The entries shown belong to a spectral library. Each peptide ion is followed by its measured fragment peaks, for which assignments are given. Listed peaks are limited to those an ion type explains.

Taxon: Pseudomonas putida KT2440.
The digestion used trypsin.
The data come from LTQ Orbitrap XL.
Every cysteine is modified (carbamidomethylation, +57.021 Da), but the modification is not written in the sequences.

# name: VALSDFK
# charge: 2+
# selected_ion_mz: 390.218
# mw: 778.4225
Peak, ProductMz, I %, label
1, 72.081, 100, immonium V
2, 84.081, 2, immonium K-NH3
3, 86.097, 19, immonium L/I
4, 120.080, 2, immonium F
5, 129.102, 7, y1-H2O
6, 143.118, 37, a2
7, 147.112, 8, y1
8, 171.112, 25, b2
9, 185.127, 2, AL internal
10, 294.181, 21, y2
11, 316.151, 4, LSD internal
12, 409.208, 2, y3
13, 496.238, 9, y4
14, 609.322, 22, y5
15, 680.359, 22, y6
Confidence: secure, 99%

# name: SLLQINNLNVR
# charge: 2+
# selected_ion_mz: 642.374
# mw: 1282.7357
Peak, ProductMz, I %, label
1, 101.071, 16, immonium Q
2, 173.128, 63, a2
3, 175.119, 26, y1
4, 201.123, 100, b2
5, 242.149, 47, LQ internal
6, 314.206, 14, b3
7, 388.230, 7, y3
8, 442.264, 3, b4
9, 615.353, 7, y5
10, 729.399, 70, y6
11, 842.484, 75, y7
12, 953.521, 6, y8-NH3
13, 970.543, 49, y8
14, 1083.627, 18, y9
Confidence: secure, 99%

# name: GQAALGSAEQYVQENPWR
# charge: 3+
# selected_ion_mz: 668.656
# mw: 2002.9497
Peak, ProductMz, I %, label
1, 169.060, 13, b2-NH3
2, 175.119, 13, y1
3, 186.087, 47, b2
4, 240.097, 3, b3-NH3
5, 257.123, 31, b3
6, 258.106, 3, EQ internal
7, 328.162, 7, b4
8, 441.243, 8, b5
9, 458.250, 41, y3
10, 572.291, 38, y4
11, 701.334, 38, y5
12, 812.368, 8, y6-NH3
13, 829.392, 100, y6
14, 913.427, 7, b10
15, 928.461, 47, y7
16, 1091.523, 26, y8
17, 1219.572, 6, y9
Confidence: secure, 99%